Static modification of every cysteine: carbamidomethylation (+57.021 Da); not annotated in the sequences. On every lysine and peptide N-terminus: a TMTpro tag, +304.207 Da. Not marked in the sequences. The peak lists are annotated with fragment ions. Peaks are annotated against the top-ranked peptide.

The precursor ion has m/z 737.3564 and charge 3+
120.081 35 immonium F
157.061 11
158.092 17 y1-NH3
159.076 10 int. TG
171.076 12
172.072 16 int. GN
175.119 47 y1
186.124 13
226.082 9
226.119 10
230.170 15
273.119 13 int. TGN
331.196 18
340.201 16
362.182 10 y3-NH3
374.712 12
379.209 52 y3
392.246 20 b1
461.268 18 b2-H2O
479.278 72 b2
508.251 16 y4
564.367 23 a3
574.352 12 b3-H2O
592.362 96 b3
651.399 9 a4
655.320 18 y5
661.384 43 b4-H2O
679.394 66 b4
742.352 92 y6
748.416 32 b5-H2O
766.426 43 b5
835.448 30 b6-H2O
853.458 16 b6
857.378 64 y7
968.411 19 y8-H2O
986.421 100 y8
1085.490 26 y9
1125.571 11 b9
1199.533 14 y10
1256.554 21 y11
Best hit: SSLSSSTGNVEDSFEGFR
Conf.: confident, 99%
Next best: none
Modifications: only the fixed ones
Formula: C87[13C]7H145N23[15N]2O36
Calculated mass: 2209.0460 Da
Mass error: +0.6 ppm
Explained intensity: 90%
Bonds covered: 16 of 17
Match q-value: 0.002
Protein: Isoform 6 of PDZ and LIM domain protein 5 (PDLIM5, Q96HC4-6)
Residues: 243-260
Observed mass: 2209.047 Da
Residues the ladder does not order: G16-F17

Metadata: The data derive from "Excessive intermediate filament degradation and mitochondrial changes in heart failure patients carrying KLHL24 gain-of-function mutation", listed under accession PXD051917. Species of origin: Homo sapiens. The digestion used trypsin. Instrument: Orbitrap Exploris 480, HCD.